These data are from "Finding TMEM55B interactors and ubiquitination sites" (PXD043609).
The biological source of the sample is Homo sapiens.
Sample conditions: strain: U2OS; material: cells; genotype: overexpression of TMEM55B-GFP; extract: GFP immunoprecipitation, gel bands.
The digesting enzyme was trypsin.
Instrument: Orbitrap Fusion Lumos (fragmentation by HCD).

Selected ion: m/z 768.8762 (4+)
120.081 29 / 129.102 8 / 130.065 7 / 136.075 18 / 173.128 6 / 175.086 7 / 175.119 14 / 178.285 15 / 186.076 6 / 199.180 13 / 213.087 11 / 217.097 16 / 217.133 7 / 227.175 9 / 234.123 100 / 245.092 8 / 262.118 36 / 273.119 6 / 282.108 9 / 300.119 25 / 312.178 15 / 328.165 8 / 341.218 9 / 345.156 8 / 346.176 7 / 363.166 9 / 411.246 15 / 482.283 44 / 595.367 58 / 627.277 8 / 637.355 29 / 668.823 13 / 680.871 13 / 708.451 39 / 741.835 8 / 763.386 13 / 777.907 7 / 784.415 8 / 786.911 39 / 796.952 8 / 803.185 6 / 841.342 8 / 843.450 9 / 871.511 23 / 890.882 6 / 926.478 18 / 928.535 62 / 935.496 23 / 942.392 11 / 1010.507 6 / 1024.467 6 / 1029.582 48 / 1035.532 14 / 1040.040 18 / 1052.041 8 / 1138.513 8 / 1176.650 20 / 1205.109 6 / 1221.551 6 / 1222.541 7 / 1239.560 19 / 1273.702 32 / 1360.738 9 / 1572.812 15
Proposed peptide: NFTNGMVNGHMPSLPDSPFTGYIIAVHR
Reliability: 99%
Alternative assignments: none in contention
Mods: none; Chemical formula: C137H206N38O39S2; Intensity explained: 77%; Measured neutral mass: 3071.476 Da; Order not fixed by the main ion series: N1-F2, N4-M11, P12-S13, P15-D16
Fragment ions:
a2: 234.123
y8: 928.535
y5: 595.367
y9: 1029.582
y4: 482.283
y6: 708.451
y14^2: 786.911
b2: 262.118
y11: 1273.702
y11^2: 637.355
imm. F: 120.081
internal PDS: 300.119
y17^2: 935.496
y7: 871.511
y10: 1176.650
b23^2: 1239.560
imm. Y: 136.075
y14: 1572.812
y3: 411.246
y2: 312.178
y1: 175.119
internal II-28: 199.180
y12^2: 680.871
internal PD: 213.087
y12: 1360.738
internal PDS-18: 282.108
internal II: 227.175
b3: 363.166
y15^2: 843.450
b14-18^2: 741.835
internal PFT-18: 328.165
b3-18: 345.156
b2-17: 245.092
y14-18^2: 777.907
internal PFT: 346.176
internal TNG: 273.119